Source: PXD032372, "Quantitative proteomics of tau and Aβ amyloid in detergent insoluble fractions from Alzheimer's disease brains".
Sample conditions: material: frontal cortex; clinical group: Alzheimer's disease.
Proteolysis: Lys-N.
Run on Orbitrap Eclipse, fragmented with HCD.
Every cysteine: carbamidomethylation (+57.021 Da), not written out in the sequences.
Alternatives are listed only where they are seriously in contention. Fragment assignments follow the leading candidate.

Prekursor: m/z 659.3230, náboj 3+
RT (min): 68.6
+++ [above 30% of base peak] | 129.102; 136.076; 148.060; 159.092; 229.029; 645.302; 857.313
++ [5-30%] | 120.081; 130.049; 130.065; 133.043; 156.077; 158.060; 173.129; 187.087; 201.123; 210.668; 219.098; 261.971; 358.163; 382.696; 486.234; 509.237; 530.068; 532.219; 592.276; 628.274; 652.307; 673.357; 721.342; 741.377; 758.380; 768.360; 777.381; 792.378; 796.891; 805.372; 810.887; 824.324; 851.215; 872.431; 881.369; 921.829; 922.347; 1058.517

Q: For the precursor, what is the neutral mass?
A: M = (m/z − 1.00728) × 3 = 1974.947 Da.

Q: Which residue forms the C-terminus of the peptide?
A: The residue is glutamate (E).

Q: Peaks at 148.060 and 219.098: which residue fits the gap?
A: The residue mass of alanine (A) is 71.037, which matches the gap of 71.038.

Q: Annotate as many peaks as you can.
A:
130.049 → y1-H2O
133.043 → immonium C(cam)
148.060 → y1
159.092 → immonium W
219.098 → y2
486.234 → int DKNQ
532.219 → b4
628.274 → b5-NH3
645.302 → b5
758.380 → b6
805.372 → y7
872.431 → b7
1058.517 → b8

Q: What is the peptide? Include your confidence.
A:
1. KCNEIINWLDKNQTAE: 99%

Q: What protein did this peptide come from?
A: Heat shock cognate 71 kDa protein (HSPA8, P11142), residues 573 to 588.

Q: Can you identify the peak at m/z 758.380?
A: m/z 758.380 = b6; the first 6 residues (KCNEII), charge 1+.

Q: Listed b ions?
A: b4, b5, b6, b7 and b8.

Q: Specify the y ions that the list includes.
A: y1, y2 and y7.